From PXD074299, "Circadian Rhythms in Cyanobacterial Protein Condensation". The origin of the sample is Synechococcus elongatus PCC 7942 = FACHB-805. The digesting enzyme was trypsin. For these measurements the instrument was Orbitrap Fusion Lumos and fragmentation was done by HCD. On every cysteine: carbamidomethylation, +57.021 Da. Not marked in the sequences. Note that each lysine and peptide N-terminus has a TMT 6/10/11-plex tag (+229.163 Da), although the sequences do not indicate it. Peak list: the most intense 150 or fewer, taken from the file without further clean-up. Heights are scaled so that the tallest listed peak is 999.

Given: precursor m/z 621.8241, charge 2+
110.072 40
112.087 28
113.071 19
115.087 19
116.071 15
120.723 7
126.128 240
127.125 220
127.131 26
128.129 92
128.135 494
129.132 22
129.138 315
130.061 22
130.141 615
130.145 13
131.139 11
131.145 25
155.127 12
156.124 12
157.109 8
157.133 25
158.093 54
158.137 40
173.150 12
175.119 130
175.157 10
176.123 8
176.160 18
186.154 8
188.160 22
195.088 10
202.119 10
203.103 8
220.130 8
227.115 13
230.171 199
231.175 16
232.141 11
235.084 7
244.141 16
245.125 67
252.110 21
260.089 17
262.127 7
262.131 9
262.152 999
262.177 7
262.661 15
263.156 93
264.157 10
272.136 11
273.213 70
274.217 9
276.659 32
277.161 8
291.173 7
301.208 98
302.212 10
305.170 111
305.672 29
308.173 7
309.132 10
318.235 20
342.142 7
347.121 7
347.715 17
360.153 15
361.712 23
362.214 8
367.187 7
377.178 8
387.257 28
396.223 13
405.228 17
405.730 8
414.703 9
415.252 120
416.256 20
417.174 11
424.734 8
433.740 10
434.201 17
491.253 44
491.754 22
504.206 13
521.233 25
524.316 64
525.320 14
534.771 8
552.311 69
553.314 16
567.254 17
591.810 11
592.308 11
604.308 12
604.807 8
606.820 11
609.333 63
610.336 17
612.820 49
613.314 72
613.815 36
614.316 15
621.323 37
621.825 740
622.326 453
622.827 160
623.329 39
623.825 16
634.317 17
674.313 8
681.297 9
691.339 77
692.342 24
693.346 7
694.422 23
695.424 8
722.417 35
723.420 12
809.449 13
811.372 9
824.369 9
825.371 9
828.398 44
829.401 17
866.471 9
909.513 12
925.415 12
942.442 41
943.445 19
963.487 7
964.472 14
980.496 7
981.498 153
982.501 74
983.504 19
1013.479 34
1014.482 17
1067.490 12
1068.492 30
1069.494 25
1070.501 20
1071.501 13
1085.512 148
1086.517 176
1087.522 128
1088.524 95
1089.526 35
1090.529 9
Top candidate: ANHGLSGDSR - 0.99
Mods: only the fixed ones | Calculated mass: 1241.6316 Da | Error: +1.7 ppm | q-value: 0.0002 | Neutral mass: 1241.634 Da | Order taken from the database: none
Ions assigned: [(175.119, "y1+"), (262.152, "y2+"), (377.178, "y3+"), (434.201, "y4+"), (521.233, "y5+"), (634.317, "y6+"), (691.339, "y7+"), (828.398, "y8+"), (414.703, "y8++"), (942.442, "y9+"), (301.208, "b1+"), (415.252, "b2+"), (552.311, "b3+"), (609.333, "b4+"), (722.417, "b5+"), (361.712, "b5++"), (809.449, "b6+"), (405.228, "b6++"), (866.471, "b7+"), (433.740, "b7++"), (981.498, "b8+"), (491.253, "b8++"), (534.771, "b9++"), (157.109, "y1-H2O+"), (158.093, "y1-NH3+"), (244.141, "y2-H2O+"), (245.125, "y2-NH3+"), (360.153, "y3-NH3+"), (417.174, "y4-NH3+"), (504.206, "y5-NH3+"), (674.313, "y7-NH3+"), (811.372, "y8-NH3+"), (925.415, "y9-NH3+"), (396.223, "b6-H2O++"), (424.734, "b7-H2O++"), (963.487, "b8-H2O+"), (964.472, "b8-NH3+"), (273.213, "a1+"), (387.257, "a2+"), (524.316, "a3+"), (694.422, "a5+"), (612.820, "precursor-H2O++"), (613.314, "precursor-NH3++"), (621.825, "precursor++"), (195.088, "int(HG)"), (252.110, "int(NH)"), (260.089, "int(SGD)"), (308.173, "int(HGL)"), (309.132, "int(NHG)"), (347.121, "int(SGDS)"), (110.072, "imm(H)"), (112.087, "imm(R-NH3)"), (230.171, "whole tag"), (126.128, "reporter ion"), (127.125, "reporter ion"), (127.131, "reporter ion"), (128.129, "reporter ion"), (128.135, "reporter ion"), (129.132, "reporter ion"), (129.138, "reporter ion"), (130.141, "reporter ion"), (130.145, "reporter ion"), (131.139, "reporter ion"), (131.145, "reporter ion"), (176.123, "y1+ isotope"), (231.175, "whole tag isotope"), (263.156, "y2+ isotope"), (264.157, "y2+ 2nd isotope"), (274.217, "a1+ isotope"), (302.212, "b1+ isotope"), (362.214, "b5++ isotope"), (405.730, "b6++ isotope"), (416.256, "b2+ isotope"), (491.754, "b8++ isotope"), (525.320, "a3+ isotope"), (553.314, "b3+ isotope"), (610.336, "b4+ isotope"), (613.815, "precursor-NH3++ isotope"), (614.316, "precursor-NH3++ 2nd isotope"), (622.326, "precursor++ isotope"), (622.827, "precursor++ 2nd isotope"), (623.329, "precursor++ 3rd isotope"), (692.342, "y7+ isotope"), (693.346, "y7+ 2nd isotope"), (695.424, "a5+ isotope"), (723.420, "b5+ isotope"), (829.401, "y8+ isotope"), (943.445, "y9+ isotope"), (982.501, "b8+ isotope"), (983.504, "b8+ 2nd isotope")]